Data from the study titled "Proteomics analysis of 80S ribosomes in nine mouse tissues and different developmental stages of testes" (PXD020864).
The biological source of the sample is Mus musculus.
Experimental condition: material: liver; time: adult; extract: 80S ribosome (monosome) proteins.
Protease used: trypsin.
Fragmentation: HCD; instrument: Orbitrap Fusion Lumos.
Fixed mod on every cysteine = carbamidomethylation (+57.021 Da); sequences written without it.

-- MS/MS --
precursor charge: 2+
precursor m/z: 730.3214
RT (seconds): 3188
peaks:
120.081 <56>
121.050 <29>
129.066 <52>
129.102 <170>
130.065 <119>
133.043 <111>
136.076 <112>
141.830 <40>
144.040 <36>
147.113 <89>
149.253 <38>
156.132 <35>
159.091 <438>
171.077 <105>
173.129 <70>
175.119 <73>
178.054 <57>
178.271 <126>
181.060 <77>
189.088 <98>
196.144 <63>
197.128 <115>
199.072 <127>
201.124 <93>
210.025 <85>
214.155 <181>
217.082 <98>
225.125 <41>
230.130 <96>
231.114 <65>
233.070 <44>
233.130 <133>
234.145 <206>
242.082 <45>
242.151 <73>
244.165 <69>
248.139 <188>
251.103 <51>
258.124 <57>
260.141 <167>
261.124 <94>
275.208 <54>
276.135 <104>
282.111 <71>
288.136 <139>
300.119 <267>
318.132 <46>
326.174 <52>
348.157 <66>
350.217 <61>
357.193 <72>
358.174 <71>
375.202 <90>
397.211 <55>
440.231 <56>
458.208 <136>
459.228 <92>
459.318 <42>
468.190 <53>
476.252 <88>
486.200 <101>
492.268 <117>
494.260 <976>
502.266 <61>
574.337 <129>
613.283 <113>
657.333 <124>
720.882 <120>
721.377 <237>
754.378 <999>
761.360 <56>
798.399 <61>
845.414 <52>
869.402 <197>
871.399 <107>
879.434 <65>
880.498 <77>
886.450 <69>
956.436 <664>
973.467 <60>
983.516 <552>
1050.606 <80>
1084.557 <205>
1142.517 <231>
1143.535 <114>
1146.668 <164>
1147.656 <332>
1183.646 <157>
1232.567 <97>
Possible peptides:
#1 ESTWSDPYPYSK - secure
Chemical formula: C67H90N14O23; Calculated monoisotopic mass: 1458.6303 Da; Error: -1.4 ppm; Bond coverage: 10 of 11; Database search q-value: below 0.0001; Order not fixed by the main ion series: E1-S2
Labelled peaks:
129.102: y1-H2O
136.076: imm(Y)
147.113: y1
159.091: imm(W)
189.088: a2
199.072: b2-H2O
217.082: b2
233.130: int PY-CO
234.145: y2
251.103: int YS
260.141: int TW-CO
261.124: int PY
288.136: int TW
300.119: b3-H2O
318.132: b3
348.157: int PYS
358.174: int PYP
397.211: y3
476.252: y4-H2O
486.200: b4-H2O
494.260: y4
613.283: y10-H2O 2+
657.333: y5
754.378: y6
869.402: y7
956.436: y8
1142.517: y9
Probable second peptide in the scan: QFVTPADVVSGNPK [z=2] - y2 244.165, b2 276.135, b3 375.202, y5 502.266, y10 983.516, y11 1084.557